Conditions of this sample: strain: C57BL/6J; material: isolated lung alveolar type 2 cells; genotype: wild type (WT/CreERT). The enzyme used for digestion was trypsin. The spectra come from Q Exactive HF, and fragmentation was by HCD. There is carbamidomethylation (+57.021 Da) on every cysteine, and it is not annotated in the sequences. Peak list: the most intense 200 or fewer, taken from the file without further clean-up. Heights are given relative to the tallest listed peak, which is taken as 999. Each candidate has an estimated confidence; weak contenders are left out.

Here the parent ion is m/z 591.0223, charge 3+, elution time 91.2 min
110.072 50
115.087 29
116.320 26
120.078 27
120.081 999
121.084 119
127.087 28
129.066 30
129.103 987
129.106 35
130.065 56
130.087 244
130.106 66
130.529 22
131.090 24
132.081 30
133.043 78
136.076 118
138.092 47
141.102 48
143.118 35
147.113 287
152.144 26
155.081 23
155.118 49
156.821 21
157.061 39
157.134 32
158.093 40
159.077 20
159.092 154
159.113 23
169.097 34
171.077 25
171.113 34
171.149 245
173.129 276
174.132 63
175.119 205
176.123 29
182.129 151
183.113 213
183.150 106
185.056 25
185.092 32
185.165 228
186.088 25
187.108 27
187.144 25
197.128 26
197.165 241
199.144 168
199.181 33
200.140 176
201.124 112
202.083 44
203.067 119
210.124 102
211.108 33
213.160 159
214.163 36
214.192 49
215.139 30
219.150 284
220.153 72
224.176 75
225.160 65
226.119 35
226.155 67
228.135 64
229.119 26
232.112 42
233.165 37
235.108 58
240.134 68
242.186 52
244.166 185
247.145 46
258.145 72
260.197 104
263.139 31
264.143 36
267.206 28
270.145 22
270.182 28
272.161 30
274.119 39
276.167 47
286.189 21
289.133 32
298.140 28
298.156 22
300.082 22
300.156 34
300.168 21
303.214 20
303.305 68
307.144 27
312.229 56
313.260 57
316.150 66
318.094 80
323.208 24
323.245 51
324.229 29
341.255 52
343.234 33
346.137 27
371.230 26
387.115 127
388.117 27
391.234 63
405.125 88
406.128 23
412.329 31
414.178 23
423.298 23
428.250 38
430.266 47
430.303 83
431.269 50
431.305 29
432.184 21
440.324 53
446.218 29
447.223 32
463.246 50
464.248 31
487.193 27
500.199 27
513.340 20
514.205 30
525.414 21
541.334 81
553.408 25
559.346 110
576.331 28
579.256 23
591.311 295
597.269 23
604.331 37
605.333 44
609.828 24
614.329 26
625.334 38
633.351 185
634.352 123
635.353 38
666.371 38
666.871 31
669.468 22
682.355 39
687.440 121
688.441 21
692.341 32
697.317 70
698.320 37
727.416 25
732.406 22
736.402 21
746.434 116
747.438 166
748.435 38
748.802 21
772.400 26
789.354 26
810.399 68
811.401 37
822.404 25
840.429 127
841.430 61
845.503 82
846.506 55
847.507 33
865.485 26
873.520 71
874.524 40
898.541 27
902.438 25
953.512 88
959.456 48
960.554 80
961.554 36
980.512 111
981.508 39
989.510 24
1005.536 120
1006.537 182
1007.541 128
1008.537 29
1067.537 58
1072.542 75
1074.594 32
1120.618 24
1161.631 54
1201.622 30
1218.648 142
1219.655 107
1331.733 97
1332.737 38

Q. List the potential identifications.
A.
1. KIVVLGSNSWKEGLLK: 0.99

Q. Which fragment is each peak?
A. 129.103 y1-H2O, 147.113 y1, 130.087 y1-NH3, 159.092 imm W, 1218.648 y11, 687.440 y6, 559.346 y5, 1219.655 y11 iso1, 260.197 y2, 1331.733 y12, 430.303 y4, 541.334 y5-H2O, 960.554 y8, 224.176 b2-H2O, 258.145 int(LGS), 873.520 y7, 240.134 int(LGS-H2O), 225.160 b2-NH3, 313.260 a3, 312.229 int(IVV), 1161.631 y10, 440.324 b4, 341.255 b3, 242.186 b2, 323.245 b3-H2O, 214.192 a2, 874.524 y7 iso1, 666.371 y12(2+), 428.250 int(KEGL), 1332.737 y12 iso1, 961.554 y8 iso1, 300.156 int(EGL), 1074.594 y9, 666.871 y12(2+) iso1, 412.329 a4, 1201.622 y11-NH3, 431.305 y4 iso1, 324.229 b3-NH3, 270.182 int(VLG), 346.137 int(GSNS), 898.541 b9, 553.408 b5, 187.144 y3(2+), 131.090 y1-NH3 iso1, 609.828 y11(2+), 423.298 b4-NH3, 688.441 y6 iso1, 525.414 a5
Apparently also in the isolation window: QVIGTGSFFPK [z=2] - 228.135 b2, 244.166 y2, 391.234 y3, 625.334 y5, 682.355 y6, 840.429 y8, 953.512 y9